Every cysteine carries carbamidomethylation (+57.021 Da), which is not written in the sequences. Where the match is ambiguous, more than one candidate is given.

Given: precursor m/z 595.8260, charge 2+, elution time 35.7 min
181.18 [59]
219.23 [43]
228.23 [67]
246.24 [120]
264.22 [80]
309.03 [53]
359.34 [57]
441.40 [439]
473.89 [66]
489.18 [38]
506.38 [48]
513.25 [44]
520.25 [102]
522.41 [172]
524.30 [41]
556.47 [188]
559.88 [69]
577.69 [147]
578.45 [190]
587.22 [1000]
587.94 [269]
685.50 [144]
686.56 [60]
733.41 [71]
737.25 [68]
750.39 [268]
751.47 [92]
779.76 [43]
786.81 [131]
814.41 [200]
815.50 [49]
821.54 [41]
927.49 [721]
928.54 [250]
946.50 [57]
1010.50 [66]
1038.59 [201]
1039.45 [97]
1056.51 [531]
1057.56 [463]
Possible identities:
1) K[Label:13C(6)]ELEEDFIR[Label:13C(6)] | 0.99
Modified residues: a heavy SILAC label on K1 and a heavy SILAC label on R9; Elemental formula: C40[13C]12H83N13O18; Error: -0.6 ppm; Explained intensity: 70%; Bond coverage: 7 of 8; Organism: Mus musculus; Observed mass: 1189.637 Da; Order not shown by the fragments: F7-I8
Fragment ions:
parent-H2O++: 587.22
y7: 927.49
y8: 1056.51
y3: 441.40
b6: 750.39
y7 iso1: 928.54
y8-H2O: 1038.59
y6: 814.41
y4: 556.47
y5: 685.50
b2-H2O: 246.24
y8-H2O iso1: 1039.45
b6 iso1: 751.47
b2: 264.22
b6-NH3: 733.41
b8: 1010.50
y5 iso1: 686.56
y1: 181.18
b3-H2O: 359.34
y6 iso1: 815.50
b4: 506.38
b4-NH3: 489.18

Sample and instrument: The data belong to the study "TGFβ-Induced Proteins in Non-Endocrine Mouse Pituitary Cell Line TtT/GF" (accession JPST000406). Taxonomy: Mus musculus. The sample: strain: TtT/GF; material: cultured cells; silac mix: vehicle (light) and SB431542 TGFβ receptor I inhibitor (heavy); fraction: fraction 3. The proteins had been digested by trypsin. MS/MS acquired on LTQ Orbitrap. MS2 resolution: low (0.5 m/z tolerance).